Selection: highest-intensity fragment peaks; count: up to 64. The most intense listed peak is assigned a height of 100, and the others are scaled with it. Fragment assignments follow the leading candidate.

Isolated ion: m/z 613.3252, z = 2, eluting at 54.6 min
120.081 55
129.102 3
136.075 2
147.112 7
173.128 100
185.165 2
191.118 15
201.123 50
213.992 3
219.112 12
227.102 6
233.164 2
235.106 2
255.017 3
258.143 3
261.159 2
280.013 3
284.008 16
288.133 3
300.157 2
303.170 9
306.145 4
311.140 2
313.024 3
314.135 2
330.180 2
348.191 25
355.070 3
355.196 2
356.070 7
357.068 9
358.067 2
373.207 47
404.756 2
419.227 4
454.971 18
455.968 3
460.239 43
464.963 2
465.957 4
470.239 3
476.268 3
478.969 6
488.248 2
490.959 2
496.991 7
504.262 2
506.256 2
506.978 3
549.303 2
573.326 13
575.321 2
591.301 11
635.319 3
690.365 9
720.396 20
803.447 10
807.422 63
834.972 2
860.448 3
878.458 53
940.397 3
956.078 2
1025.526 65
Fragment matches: {"imm F": 120.081, "y1-H2O": 129.102, "y1": 147.112, "a2": 173.128, "internal FA-CO": 191.118, "b2": 201.123, "internal FA": 219.112, "internal PE": 227.102, "internal LF-CO": 233.164, "internal SF": 235.106, "y2-H2O": 258.143, "internal LF": 261.159, "internal FAS-H2O": 288.133, "internal FAS": 306.145, "internal SPE": 314.135, "b3-H2O": 330.180, "b3": 348.191, "y3-H2O": 355.196, "y3": 373.207, "b4": 419.227, "y4": 460.239, "b5-H2O": 488.248, "y9-H2O²⁺": 504.262, "b5": 506.256, "y5": 573.326, "b6-H2O": 635.319, "y6": 720.396, "y7": 807.422, "y8-H2O": 860.448, "y8": 878.458, "y9": 1025.526}
Peptide: SLFASFISPEK (99%)
Calculated mass: 1224.6390 Da; Bonds covered: 8 of 10; Taxon: Homo sapiens; Neutral mass: 1224.636 Da; Order not fixed by the main ion series: S1-L2, P9-E10

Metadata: Biological source: Homo sapiens. Fragmentation = HCD.